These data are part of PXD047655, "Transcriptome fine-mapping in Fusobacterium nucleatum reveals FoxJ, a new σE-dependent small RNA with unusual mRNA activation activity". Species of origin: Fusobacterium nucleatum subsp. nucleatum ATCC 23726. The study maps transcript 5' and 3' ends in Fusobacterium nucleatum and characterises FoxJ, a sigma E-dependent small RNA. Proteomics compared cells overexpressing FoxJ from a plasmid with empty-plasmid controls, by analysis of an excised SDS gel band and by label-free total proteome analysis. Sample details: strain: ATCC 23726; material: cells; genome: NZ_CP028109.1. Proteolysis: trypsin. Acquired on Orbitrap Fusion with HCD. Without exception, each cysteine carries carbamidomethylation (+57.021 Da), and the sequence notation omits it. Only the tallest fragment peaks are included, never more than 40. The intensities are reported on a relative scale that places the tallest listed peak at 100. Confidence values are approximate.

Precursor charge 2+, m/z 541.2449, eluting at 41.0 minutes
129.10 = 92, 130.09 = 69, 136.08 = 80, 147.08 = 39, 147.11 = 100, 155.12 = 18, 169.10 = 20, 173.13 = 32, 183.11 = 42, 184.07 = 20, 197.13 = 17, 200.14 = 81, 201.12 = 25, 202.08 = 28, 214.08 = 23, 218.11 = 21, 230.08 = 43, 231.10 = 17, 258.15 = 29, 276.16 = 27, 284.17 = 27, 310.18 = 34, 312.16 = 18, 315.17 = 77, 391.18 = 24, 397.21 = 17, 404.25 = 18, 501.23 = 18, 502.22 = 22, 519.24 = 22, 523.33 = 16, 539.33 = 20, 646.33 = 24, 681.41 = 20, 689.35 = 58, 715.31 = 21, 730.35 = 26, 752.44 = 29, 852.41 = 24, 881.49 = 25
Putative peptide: NDYGIQDEK (confident)
Share of listed intensity explained: 47%
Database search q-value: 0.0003
Taxon: Fusobacterium nucleatum
Order not fixed by the main ion series: N1-D2, G4-I5
Matched peaks: 129.10 -> y1-H2O; 130.09 -> y1-NH3; 136.08 -> Imm-Y; 147.11 -> y1; 202.08 -> a2; 230.08 -> b2; 258.15 -> y2-H2O; 276.16 -> y2; 391.18 -> y3; 501.23 -> y4-H2O; 502.22 -> y4-NH3; 519.24 -> y4; 689.35 -> y6; 852.41 -> y7
Probable second peptide in the scan: VTEAAALAAHK [z=2] - 201.12 -> b2; 284.17 -> y2; 539.33 -> y5; 681.41 -> y7; 752.44 -> y8; 881.49 -> y9